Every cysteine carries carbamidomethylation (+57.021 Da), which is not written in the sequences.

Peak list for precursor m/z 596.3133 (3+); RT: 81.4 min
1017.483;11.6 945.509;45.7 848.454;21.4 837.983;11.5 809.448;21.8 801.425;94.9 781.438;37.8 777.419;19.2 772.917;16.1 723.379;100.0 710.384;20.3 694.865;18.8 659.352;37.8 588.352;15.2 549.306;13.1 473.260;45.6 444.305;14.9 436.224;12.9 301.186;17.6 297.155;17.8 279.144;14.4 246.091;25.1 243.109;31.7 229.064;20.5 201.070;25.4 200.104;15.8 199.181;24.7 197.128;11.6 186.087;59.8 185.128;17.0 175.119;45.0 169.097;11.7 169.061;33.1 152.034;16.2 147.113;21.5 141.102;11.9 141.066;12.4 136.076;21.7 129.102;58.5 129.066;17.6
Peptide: GQGVGAALVSAMEGDLRR
Est. probability: 90%
Chemical formula: C73H127N25O25S
Precursor error: +1.4 ppm
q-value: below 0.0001
Protein's organism: Myxococcus xanthus
Precursor neutral mass: 1785.918 Da
Order not shown by the fragments: G1-Q2, A7-D15, L16-R17
Peak identities: 175.119 is y(1)+ +R; 444.305 is y(3)+ +LR; 659.352 is y(12)++; 694.865 is y(13)++ +A; 723.379 is y(14)++ +G; 772.917 is y(15)++ +V; 801.425 is y(16)++ +G; 186.087 is b(2)+ +GQ; 243.109 is b(3)+ +G; 1017.483 is y(9)-NH3+; 169.061 is b(2)-NH3+; 129.066 is internal GA; 185.128 is internal AL; 200.104 is internal GAA

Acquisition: The sample under study is from Myxococcus xanthus DK 1622. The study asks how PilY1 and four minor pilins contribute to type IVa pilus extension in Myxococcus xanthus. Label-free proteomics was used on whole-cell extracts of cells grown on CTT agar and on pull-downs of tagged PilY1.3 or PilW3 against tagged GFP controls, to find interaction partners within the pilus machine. Sample conditions: strain: DK1622 derivative. Digestion enzyme: trypsin. The spectra were recorded on Q Exactive.